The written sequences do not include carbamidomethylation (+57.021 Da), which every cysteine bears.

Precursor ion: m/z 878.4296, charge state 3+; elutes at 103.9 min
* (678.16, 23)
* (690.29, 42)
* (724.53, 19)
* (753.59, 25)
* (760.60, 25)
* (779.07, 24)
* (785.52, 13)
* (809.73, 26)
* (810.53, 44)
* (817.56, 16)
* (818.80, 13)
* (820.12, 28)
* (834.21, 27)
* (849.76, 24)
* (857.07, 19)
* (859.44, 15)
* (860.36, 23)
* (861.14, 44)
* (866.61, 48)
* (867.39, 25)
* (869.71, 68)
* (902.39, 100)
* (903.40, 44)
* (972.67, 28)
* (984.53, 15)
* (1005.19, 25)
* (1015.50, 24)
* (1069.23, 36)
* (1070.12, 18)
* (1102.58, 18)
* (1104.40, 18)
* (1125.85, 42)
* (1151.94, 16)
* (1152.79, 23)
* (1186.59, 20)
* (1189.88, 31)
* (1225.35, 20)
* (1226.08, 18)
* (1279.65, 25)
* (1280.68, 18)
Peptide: unassigned
Neutral mass: 2632.267 Da

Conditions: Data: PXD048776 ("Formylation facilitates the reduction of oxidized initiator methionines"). The sample was taken from Escherichia coli. The sample was digested using trypsin. Dissociation method: CID. Fragment m/z values are accurate only to about 0.5.